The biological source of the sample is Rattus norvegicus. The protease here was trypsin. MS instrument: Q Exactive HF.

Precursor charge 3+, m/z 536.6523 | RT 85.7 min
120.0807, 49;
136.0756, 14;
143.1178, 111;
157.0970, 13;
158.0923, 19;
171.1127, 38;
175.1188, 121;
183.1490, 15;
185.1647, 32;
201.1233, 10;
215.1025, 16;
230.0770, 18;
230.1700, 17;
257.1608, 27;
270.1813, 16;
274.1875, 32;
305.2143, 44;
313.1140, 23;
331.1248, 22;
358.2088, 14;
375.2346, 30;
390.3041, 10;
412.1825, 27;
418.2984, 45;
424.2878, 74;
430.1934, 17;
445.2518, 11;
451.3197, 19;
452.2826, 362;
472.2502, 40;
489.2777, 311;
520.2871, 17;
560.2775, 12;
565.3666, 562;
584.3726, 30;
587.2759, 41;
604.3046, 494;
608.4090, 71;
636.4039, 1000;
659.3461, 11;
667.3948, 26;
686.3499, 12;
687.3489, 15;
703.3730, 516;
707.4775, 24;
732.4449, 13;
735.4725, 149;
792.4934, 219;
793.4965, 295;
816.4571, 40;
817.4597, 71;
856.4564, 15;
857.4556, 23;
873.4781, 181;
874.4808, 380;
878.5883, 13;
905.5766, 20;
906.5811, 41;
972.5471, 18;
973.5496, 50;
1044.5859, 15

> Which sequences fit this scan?
- (+304.21)-FLAVGLVDNTVR (99%)

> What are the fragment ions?
175.1188: y1; 274.1875: y2; 375.2346: y3; 489.2777: y4; 604.3046: y5; 703.3730: y6; 816.4571: y7; 873.4781: y8; 972.5471: y9; 452.2826: b1; 565.3666: b2; 636.4039: b3; 735.4725: b4; 792.4934: b5; 905.5766: b6; 158.0923: y1-NH3; 257.1608: y2-NH3; 358.2088: y3-NH3; 472.2502: y4-NH3; 587.2759: y5-NH3; 686.3499: y6-NH3; 856.4564: y8-NH3; 424.2878: a1; 608.4090: a3; 707.4775: a4; 143.1178: internal-AV-CO; 157.0970: internal-VG; 171.1127: internal-AV; 201.1233: internal-TV; 215.1025: internal-VD; 230.0770: internal-DN; 270.1813: internal-VGL; 313.1140: internal-DNT-H2O; 331.1248: internal-DNT; 430.1934: internal-VDNT; 120.0807: imm F; 305.2143: tag ion